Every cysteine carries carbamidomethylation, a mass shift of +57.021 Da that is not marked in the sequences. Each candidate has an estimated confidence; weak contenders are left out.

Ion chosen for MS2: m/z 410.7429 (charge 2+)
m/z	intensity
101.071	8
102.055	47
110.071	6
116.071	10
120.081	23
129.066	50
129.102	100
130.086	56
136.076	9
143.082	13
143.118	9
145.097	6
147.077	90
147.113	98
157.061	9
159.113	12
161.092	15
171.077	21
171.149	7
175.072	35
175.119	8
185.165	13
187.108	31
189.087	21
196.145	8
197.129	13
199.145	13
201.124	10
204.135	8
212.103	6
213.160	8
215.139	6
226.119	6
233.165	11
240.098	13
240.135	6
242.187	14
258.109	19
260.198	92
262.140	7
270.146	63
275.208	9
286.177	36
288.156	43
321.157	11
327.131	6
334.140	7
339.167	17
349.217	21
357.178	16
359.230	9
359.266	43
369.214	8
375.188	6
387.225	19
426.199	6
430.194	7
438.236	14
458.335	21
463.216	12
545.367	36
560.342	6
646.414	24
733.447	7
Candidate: SSTSVVLK
Confidence: 99%
Modifications: none | Molecular formula: C35H65N9O13 | Monoisotopic mass: 819.4702 Da | Precursor error: +1.3 ppm | Intensity explained: 58% | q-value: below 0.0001 | Species: Fusobacterium nucleatum | Neutral mass: 819.471 Da
Annotation: 129.102 -> y1-H2O | 130.086 -> y1-NH3 | 147.077 -> a2 | 147.113 -> y1 | 157.061 -> b2-H2O | 175.072 -> b2 | 242.187 -> y2-H2O | 258.109 -> b3-H2O | 260.198 -> y2 | 270.146 -> internal-TSV-H2O | 286.177 -> internal-SVV | 288.156 -> internal-TSV | 359.266 -> y3 | 375.188 -> internal-STSV | 387.225 -> internal-TSVV | 458.335 -> y4 | 545.367 -> y5 | 646.414 -> y6 | 733.447 -> y7

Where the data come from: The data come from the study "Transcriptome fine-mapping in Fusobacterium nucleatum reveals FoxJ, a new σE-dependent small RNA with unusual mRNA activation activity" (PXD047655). Source species: Fusobacterium nucleatum subsp. nucleatum ATCC 23726. The protease used was trypsin. Which instrument and fragmentation? Orbitrap Fusion and HCD.